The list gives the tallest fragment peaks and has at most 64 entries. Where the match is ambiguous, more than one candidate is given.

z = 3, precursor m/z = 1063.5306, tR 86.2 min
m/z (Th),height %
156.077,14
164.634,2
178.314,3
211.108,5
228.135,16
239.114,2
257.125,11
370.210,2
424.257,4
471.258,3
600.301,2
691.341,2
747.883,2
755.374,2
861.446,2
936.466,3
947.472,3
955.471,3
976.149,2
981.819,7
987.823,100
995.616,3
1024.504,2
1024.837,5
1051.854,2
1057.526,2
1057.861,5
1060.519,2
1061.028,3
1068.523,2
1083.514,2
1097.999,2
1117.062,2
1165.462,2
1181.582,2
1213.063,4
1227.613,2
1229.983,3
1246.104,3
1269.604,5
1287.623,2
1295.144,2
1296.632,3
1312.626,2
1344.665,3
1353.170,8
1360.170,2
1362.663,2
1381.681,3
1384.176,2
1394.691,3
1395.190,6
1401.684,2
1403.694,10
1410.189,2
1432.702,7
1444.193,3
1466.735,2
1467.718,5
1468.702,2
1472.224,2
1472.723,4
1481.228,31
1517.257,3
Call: VQPPTKIC[Carbamidomethyl]VGC[Carbamidomethyl]PRDIPTNSPELEETLTH (90%)
Modified residues: carbamidomethylation on C8 and carbamidomethylation on C11
Formula: C136H222N38O46S2
Matched intensity: 69%
Bond coverage: 13 of 27
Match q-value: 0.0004
Species: Homo sapiens
Cleavage: one end was not made by the enzyme
Fragment assignments: 156.077: y1, 211.108: b2-17, 228.135: b2, 239.114: y2-18, 257.125: y2, 370.210: y3, 424.257: internal PPTK, 471.258: y4, 600.301: y5, 861.446: b15(2+), 955.471: y25(3+), 987.823: y26(3+), 1057.526: parent-18(3+), 1057.861: parent-17(3+), 1061.028: b19(2+), 1068.523: y9, 1083.514: y19(2+), 1213.063: y21(2+), 1269.604: y11, 1295.144: b23(2+), 1384.176: y24(2+), 1401.684: b25-17(2+), 1410.189: b25(2+), 1432.702: y25(2+), 1466.735: b26(2+), 1472.224: y26-18(2+), 1472.723: y26-17(2+), 1481.228: y26(2+), 1517.257: b27(2+)

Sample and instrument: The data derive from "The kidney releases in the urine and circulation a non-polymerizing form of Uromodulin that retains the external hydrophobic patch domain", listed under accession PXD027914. Species: Homo sapiens. Sample details: method: Orbitrap Fusion Lumos, chymotrypsin digest, EThcD. The digesting enzyme was chymotrypsin. Fragmentation = HCD.